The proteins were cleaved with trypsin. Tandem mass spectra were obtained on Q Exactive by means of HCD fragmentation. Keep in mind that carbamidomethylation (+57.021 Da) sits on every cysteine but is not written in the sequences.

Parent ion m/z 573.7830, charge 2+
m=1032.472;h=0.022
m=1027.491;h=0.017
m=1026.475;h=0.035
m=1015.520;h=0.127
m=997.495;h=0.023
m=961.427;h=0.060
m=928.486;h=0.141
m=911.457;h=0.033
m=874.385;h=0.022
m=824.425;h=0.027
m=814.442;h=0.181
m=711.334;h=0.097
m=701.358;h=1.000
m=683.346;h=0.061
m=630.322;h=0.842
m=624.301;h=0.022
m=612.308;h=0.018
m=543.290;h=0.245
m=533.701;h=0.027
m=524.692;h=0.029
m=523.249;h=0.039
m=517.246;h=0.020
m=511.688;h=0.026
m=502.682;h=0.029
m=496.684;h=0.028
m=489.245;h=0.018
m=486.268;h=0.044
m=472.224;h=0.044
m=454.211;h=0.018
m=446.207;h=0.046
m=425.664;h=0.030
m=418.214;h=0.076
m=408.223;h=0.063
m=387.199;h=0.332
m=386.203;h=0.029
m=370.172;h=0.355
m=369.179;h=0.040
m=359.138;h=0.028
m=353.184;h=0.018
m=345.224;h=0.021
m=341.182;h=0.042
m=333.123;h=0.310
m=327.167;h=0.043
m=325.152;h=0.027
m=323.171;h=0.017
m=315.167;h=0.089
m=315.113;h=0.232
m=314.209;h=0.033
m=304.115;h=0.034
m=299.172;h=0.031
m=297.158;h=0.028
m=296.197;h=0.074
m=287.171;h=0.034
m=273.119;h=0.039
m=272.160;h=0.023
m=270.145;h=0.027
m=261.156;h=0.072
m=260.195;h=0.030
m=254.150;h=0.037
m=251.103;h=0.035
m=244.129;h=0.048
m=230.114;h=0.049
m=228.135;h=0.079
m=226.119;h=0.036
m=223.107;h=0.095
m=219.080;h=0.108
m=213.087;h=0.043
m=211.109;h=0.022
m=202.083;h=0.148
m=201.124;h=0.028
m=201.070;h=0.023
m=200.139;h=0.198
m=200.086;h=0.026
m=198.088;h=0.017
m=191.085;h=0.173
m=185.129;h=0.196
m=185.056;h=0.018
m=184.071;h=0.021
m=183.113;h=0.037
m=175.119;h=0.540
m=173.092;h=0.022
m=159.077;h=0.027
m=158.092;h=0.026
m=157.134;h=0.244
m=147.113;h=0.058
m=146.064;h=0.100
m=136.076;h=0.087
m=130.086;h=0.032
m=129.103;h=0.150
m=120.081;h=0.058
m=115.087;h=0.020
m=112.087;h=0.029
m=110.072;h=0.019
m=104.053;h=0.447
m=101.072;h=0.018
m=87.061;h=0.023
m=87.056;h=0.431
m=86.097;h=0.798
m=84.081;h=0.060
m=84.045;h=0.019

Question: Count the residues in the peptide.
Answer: 11 amino acid residues.

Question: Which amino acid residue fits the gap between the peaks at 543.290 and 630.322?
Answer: Here the gap is 87.032, a match for serine (S) with its residue mass of 87.032.

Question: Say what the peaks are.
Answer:
ion	m/z
immonium L/I	86.097
immonium N	87.056
immonium M	104.053
immonium R-NH3	112.087
internal-LA-CO	157.134
y1-NH3	158.092
internal-AS	159.077
y1	175.119
internal-SN-H2O	184.071
internal-LA	185.129
a2	191.085
internal-NL-CO	200.139
b2-H2O	201.070
internal-SN	202.083
internal-PD	213.087
b2	219.080
internal-SGV-H2O	226.119
internal-NL	228.135
internal-SGV	244.129
internal-GVP	254.150
internal-LAS	272.160
y2-NH3	273.119
internal-SNL-H2O	297.158
internal-NLA	299.172
b3-H2O	315.113
internal-SNL	315.167
b3	333.123
internal-SGVP	341.182
internal-GVPD	369.179
y3-NH3	370.172
internal-SNLA	386.203
y3	387.199
a4	418.214
b4	446.207
y4	486.268
b5	517.246
y5	543.290
y6-H2O	612.308
y6	630.322
y7-H2O	683.346
y7	701.358
y8	814.442
y9-NH3	911.457
y9	928.486
y10	1015.520

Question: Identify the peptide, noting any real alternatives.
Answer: MSNLASGVPDR 99%